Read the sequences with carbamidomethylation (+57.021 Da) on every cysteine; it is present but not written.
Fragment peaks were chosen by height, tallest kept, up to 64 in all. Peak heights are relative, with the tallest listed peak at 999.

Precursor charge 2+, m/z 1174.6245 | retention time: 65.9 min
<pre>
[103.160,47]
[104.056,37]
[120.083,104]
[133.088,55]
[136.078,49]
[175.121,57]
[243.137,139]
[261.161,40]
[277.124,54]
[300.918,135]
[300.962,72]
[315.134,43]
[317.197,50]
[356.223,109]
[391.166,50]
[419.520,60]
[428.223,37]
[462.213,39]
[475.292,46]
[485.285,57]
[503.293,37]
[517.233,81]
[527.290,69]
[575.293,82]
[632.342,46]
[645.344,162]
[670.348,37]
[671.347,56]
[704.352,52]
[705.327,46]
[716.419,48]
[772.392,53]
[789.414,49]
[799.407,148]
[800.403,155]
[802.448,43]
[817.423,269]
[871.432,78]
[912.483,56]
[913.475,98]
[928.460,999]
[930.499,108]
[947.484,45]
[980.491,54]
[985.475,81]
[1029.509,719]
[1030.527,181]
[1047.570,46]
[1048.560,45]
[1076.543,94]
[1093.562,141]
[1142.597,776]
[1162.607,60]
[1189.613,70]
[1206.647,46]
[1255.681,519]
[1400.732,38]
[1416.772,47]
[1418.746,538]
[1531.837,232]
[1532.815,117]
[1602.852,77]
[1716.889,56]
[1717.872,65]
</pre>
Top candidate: EILFENALYILTPADEQAAAR (0.99)
Modified residues: none
Calculated monoisotopic mass: 2347.2060 Da
Explained intensity: 74%
Bonds covered: 14 of 20
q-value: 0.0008
Precursor neutral mass: 2347.234 Da
Order taken from the database: E1-I2, P13-D15, E16-A18
Explained peaks:
<pre>
[103.160,47] <?>
[104.056,37] <?>
[120.083,104] <imm F>
[133.088,55] <?>
[136.078,49] <imm Y>
[175.121,57] <y1>
[243.137,139] <b2>
[261.161,40] <internal LF>
[277.124,54] <internal FE>
[300.918,135] <?>
[300.962,72] <?>
[315.134,43] <internal ENA>
[317.197,50] <y3>
[356.223,109] <b3>
[391.166,50] <internal FEN>
[419.520,60] <?>
[428.223,37] <?>
[462.213,39] <?>
[475.292,46] <?>
[485.285,57] <b4-18>
[503.293,37] <b4>
[517.233,81] <?>
[527.290,69] <?>
[575.293,82] <?>
[632.342,46] <b5>
[645.344,162] <y6>
[670.348,37] <?>
[671.347,56] <?>
[704.352,52] <?>
[705.327,46] <?>
[716.419,48] <?>
[772.392,53] <?>
[789.414,49] <?>
[799.407,148] <b7-18>
[800.403,155] <b7-17>
[802.448,43] <?>
[817.423,269] <b7>
[871.432,78] <?>
[912.483,56] <b8-18>
[913.475,98] <b8-17>
[928.460,999] <y9>
[930.499,108] <b8>
[947.484,45] <?>
[980.491,54] <?>
[985.475,81] <?>
[1029.509,719] <y10>
[1030.527,181] <?>
[1047.570,46] <?>
[1048.560,45] <?>
[1076.543,94] <b9-17>
[1093.562,141] <b9>
[1142.597,776] <y11>
[1162.607,60] <?>
[1189.613,70] <?>
[1206.647,46] <b10>
[1255.681,519] <y12>
[1400.732,38] <y13-18>
[1416.772,47] <?>
[1418.746,538] <y13>
[1531.837,232] <y14>
[1532.815,117] <?>
[1602.852,77] <y15>
[1716.889,56] <?>
[1717.872,65] <?>
</pre>

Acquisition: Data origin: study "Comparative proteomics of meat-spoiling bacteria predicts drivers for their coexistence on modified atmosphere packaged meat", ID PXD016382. Sample conditions: material: bacterial cells; medium: meat simulation medium; time: exponential growth phase. Digested with trypsin. Data were collected with HCD fragmentation on Q Exactive HF-X.